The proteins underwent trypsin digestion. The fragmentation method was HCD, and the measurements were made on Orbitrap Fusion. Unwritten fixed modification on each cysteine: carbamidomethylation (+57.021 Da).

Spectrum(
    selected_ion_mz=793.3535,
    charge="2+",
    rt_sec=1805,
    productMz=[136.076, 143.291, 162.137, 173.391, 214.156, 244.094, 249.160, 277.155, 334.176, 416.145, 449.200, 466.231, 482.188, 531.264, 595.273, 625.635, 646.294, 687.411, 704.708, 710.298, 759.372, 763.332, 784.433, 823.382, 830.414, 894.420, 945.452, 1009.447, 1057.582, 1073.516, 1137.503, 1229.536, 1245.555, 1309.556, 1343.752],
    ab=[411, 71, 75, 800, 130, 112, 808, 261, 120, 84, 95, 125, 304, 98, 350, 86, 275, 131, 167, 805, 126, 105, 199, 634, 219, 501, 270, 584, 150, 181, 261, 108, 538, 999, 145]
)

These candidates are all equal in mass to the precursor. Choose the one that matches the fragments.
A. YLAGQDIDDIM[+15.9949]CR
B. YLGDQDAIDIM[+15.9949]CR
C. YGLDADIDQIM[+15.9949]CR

The peptide is YLGDQDAIDIM[+15.9949]CR (B). Ion matches (b and y): 5 for A, 12 for B and 5 for C.

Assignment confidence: 0.99
Ions assigned:
482.19 y3
595.27 y4
710.30 y5
823.38 y6
894.42 y7
1009.45 y8
1137.50 y9
1309.56 y11
277.16 b2
334.18 b3
449.20 b4
763.33 b7
945.45 y8-CH4SO
1245.56 y11-CH4SO
249.16 a2
244.09 int. DQ
416.15 int. GDQD
136.08 imm Y